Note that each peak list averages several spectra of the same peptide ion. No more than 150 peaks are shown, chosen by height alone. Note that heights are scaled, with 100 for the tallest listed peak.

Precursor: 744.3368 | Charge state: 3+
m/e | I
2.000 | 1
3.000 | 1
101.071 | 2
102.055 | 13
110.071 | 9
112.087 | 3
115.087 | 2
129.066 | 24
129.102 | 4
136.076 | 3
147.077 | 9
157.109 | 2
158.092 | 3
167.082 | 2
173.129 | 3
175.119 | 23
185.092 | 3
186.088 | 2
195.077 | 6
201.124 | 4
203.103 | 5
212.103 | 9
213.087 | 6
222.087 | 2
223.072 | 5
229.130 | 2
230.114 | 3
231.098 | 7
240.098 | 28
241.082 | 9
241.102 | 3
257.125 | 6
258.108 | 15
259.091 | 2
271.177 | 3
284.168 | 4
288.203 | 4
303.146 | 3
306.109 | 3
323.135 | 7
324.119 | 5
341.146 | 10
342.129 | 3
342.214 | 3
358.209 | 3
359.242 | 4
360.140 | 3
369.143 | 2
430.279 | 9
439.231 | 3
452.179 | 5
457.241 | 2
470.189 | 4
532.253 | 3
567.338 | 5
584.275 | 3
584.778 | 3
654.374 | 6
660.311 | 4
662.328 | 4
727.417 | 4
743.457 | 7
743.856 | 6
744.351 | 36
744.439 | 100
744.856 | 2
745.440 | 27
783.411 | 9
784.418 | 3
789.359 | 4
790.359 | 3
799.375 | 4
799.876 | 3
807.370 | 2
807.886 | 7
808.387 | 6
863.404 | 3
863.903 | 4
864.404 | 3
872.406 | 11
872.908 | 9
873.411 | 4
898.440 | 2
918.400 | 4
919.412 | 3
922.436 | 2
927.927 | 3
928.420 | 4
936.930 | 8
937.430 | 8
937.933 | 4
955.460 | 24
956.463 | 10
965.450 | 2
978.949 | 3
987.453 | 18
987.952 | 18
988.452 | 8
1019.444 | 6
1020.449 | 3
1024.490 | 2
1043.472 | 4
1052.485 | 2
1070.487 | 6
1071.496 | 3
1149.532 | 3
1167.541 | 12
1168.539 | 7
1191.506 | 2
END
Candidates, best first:
  EQTEEQYRPN(deam)GDESHAALR (very high, 99%)
Modifications: deamidation on N10; Theoretical neutral mass: 2229.9887 Da; Explained intensity: 55%; From protein: Flagellar M-ring protein (fliF, P25798); Protein's organism: Escherichia coli; Stretches of unproven order: E1-Q2, Q6-Y7
Assignments: 101.071: Imm-Q, 102.055: a1, 110.071: Imm-H, 112.087: Imm-R-NH3, 136.076: Imm-Y, 157.109: y1-H2O, 158.092: y1-NH3, 175.119: y1, 185.092: internal-PN(deam)-CO, 203.103: internal-TE-CO, 213.087: internal-PN(deam), 230.114: a2, 231.098: internal-TE, 240.098: b2-H2O, 241.082: b2-NH3, 241.102: b2-H2O iso1, 258.108: b2, 259.091: internal-EE, 271.177: y2-NH3, 288.203: y2, 341.146: b3-H2O, 342.129: b3-NH3, 342.214: y3-NH3, 359.242: y3, 360.140: internal-TEE, 430.279: y4, 470.189: b4-H2O, 532.253: internal-YRPN(deam), 567.338: y5, 584.275: y11 2+, 584.778: y11 2+ iso1, 654.374: y6, 662.328: y12 2+, 783.411: y7, 784.418: y7 iso1, 799.375: y14-NH3 2+, 799.876: y14-NH3 2+ iso1, 807.886: y14 2+, 808.387: y14 2+ iso1, 863.404: y15-H2O 2+, 863.903: y15-H2O 2+ iso1, 864.404: y15-H2O 2+ iso2, 872.406: y15 2+, 872.908: y15 2+ iso1, 873.411: y15 2+ iso2, 898.440: y8, 927.927: y16-H2O 2+, 928.420: y16-NH3 2+, 936.930: y16 2+, 937.430: y16 2+ iso1, 937.933: y16 2+ iso2, 955.460: y9, 956.463: y9 iso1, 987.453: y17 2+, 987.952: y17 2+ iso1, 988.452: y17 2+ iso2, 1052.485: y10-H2O, 1070.487: y10, 1071.496: y10 iso1, 1149.532: y11-H2O, 1167.541: y11, 1168.539: y11 iso1

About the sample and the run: The biological material was derived from Escherichia coli. The experiment used HCD for fragmentation.